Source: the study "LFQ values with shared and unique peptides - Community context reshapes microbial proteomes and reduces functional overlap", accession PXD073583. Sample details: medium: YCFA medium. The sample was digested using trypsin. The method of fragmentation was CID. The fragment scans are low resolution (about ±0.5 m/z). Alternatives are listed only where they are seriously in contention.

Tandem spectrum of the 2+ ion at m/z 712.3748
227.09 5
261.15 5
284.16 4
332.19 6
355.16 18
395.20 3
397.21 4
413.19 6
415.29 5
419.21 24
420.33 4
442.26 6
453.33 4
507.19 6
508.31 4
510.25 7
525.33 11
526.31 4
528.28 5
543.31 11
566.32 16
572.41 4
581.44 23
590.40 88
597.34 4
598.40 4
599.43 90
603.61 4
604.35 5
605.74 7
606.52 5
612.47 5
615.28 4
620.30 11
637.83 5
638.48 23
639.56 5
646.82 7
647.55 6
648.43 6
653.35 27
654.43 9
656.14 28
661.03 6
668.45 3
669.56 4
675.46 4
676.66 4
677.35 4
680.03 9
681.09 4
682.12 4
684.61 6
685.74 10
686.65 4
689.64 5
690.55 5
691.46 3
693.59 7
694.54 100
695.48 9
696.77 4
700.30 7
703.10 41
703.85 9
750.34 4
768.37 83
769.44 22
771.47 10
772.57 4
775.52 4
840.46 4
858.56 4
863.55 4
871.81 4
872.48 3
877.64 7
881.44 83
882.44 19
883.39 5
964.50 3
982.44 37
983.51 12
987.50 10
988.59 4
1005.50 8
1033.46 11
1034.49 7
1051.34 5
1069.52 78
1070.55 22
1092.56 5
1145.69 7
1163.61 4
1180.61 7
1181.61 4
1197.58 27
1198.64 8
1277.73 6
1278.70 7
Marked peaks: y2 = 261.15, y3 = 332.19, y4 = 419.21, y5 = 566.32, y6 = 653.35, y7 = 768.37, y8 = 881.44, y9 = 982.44, y10 = 1069.52, y11 = 1197.58, y11^2 = 599.43, y12^2 = 656.14, b2 = 227.09, b3 = 355.16, b4 = 442.26, b5 = 543.31, b7 = 771.47, b8 = 858.56, b9 = 1005.50, b10 = 1092.56, b11 = 1163.61, b12 = 1277.73, y7-H2O = 750.34, y9-H2O = 964.50, y11-NH3 = 1180.61, y11-H2O^2 = 590.40, b5-H2O = 525.33, b6-H2O = 638.48, b8-H2O = 840.46, b9-H2O = 987.50, precursor-H2O^2 = 703.10, y4 iso1 = 420.33, b6-H2O iso1 = 639.56, y6 iso1 = 654.43, y7 iso1 = 769.44, b7 iso1 = 772.57, y8 iso1 = 882.44, y9 iso1 = 983.51, y10 iso1 = 1070.55, y11-NH3 iso1 = 1181.61, y11 iso1 = 1198.64
Best match: LLQSTIDSFSANK
How sure: confident
Alternatives: none in contention
Monoisotopic mass: 1422.7355 Da; Matched intensity: 67%; Bonds covered: 12 of 12; Taxon: Butyrivibrio fibrisolvens; Observed mass: 1422.735 Da; Order taken from the database: none